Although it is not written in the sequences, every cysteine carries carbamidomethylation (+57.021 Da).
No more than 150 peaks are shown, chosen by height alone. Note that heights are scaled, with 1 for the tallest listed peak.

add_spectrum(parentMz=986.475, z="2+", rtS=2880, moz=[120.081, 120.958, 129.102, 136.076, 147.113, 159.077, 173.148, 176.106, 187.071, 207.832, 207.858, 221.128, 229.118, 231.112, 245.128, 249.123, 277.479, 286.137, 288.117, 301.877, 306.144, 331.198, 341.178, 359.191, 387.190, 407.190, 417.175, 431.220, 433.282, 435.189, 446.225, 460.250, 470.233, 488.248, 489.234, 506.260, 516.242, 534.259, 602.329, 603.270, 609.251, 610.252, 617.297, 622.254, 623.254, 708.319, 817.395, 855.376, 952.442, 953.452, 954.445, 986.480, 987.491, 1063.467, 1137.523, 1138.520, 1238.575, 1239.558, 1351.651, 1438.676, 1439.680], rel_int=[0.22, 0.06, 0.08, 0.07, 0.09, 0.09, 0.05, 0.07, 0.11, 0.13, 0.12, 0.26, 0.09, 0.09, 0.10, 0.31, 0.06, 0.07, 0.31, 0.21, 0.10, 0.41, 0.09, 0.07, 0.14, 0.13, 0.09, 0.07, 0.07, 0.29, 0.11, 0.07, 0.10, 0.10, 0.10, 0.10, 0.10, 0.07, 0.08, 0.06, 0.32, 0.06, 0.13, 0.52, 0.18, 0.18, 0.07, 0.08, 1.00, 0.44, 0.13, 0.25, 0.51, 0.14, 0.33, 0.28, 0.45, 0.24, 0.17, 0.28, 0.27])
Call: FTGEVSLTGQPFVM(diox)DPSK [90%]
PTMs: dioxidation on M14
Formula: C87H134N20O30S
Calculated monoisotopic mass: 1970.9295 Da
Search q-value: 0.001
Peaks accounted for:
120.081  imm(F)
129.102  y1-H2O
147.113  y1
159.077  int(TG)
187.071  int(GE)
221.128  a2
229.118  int(EV)
231.112  b2-H2O
245.128  int(PF)
249.123  b2
286.137  int(GEV)
288.117  int(TGE)
306.144  b3
331.198  y3
359.191  int(SLTG)
407.190  a4
417.175  b4-H2O
435.189  b4
446.225  y4
506.260  a5
516.242  b5-H2O
534.259  b5
603.270  b6-H2O
609.251  y5
610.252  y5 isotope
622.254  int(PFVM(diox)D)
623.254  int(PFVM(diox)D) isotope
708.319  y6
817.395  b8-H2O
855.376  y7
952.442  y8
953.452  y8 isotope
1063.467  y9-NH3
1137.523  y10
1138.520  y10 isotope
1238.575  y11
1351.651  y12
1438.676  y13
1439.680  y13 isotope

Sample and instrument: The digesting enzyme was trypsin. Acquisition: HCD on Q Exactive.